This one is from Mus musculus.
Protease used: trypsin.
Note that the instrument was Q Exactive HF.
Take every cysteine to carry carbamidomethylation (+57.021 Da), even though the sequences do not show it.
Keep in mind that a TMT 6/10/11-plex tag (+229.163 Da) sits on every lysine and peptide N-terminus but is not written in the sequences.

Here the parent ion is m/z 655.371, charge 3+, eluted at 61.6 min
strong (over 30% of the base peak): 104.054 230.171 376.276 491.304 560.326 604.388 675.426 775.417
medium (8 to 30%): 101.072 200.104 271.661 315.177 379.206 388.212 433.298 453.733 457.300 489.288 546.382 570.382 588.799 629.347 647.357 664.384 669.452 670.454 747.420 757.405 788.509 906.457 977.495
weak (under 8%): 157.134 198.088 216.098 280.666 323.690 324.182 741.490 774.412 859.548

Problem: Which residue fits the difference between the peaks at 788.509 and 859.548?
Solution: Taking the difference yields 71.039, in agreement with alanine (A), residue mass 71.037.

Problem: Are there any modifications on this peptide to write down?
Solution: The answer is no.

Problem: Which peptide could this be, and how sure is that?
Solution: GTTASQMAQALALDK 99%

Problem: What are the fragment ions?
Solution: b6 = 775.417, y1 = 376.276, whole tag = 230.171, b4 = 560.326, imm. M = 104.054, y4 = 675.426, y2 = 491.304, y3 = 604.388, b7 = 906.457, b5 = 647.357, b3 = 489.288, b8 = 977.495, imm. Q = 101.072, int. AQ = 200.104, b5-H2O = 629.347, b6-H2O = 757.405, y5 = 788.509, a6 = 747.420, int. SQ = 216.098, y6 = 859.548, int. SQ-H2O = 198.088
Further peaks fit a co-eluting peptide: AVGIVATTGVSTEIGK, charge 3, m/z 654.40; its peaks: y2 = 433.298, b3 = 457.300, y3 = 546.382, b4 = 570.382, b5 = 669.452